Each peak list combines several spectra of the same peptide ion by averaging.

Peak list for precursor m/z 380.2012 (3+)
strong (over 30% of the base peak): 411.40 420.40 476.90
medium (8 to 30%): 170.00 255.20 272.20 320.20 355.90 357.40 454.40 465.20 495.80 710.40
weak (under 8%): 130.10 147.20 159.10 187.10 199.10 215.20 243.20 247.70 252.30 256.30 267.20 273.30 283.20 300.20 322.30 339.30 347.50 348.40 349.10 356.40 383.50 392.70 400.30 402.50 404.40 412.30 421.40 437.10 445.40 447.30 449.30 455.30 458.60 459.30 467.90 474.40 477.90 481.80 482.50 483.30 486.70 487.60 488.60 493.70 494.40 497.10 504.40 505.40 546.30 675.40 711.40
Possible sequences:
1. WLESEHPLK, probability 99%
Formula: C53H79N13O15; Share of listed intensity explained: 51%; Organism: Escherichia coli
Annotation:
* 411.40 = y7-H2O++ or b3-H2O
* 476.90 = y8++
* 420.40 = y7++
* 357.40 = y3
* 710.40 = y6
* 355.90 = y6++
* 272.20 = a2
* 300.20 = b2
* 711.40 = y6 13C
* 147.20 = y1
* 494.40 = y4

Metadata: Sample origin: Escherichia coli. Ion dissociation was performed by CID. Fragment m/z values are accurate only to about 0.5.